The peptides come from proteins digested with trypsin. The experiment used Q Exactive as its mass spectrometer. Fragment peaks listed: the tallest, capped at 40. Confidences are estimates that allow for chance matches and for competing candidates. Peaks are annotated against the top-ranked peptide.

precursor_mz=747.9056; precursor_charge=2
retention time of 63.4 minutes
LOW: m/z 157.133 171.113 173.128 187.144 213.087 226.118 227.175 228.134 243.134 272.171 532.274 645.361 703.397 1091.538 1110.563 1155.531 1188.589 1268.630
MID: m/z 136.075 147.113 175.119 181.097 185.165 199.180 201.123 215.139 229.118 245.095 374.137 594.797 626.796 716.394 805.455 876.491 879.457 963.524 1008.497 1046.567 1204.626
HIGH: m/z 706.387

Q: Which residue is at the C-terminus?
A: Arginine (R)

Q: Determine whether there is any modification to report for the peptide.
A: Yes, report oxidation on M5.

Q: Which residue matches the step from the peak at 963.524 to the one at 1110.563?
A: The difference is 147.039, which corresponds to methionine (M) with oxidation, residue mass 147.035.

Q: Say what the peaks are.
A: y1 +R (175.119), y6 (706.387), y7 +V (805.455), y8 +A (876.491), y9 +S (963.524), y10 +M(ox) (1110.563), y12 +GT (1268.630), b2 +LL (227.175), b5 +GTM(ox) (532.274), y10-CH4SO (1046.567), y12-CH4SO (1204.626), a2 (199.180), internal LG (171.113)

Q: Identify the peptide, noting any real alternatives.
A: LLGTM(ox)SAVPTSFVR
Probability correct: 99%

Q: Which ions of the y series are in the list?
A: y1, y6, y7, y8, y9, y10 and y12.

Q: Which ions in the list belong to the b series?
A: b2 and b5.

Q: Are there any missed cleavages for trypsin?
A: There are none.

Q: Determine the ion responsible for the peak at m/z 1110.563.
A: m/z 1110.563: y10, the last 10 residues (MSAVPTSFVR), charge 1+.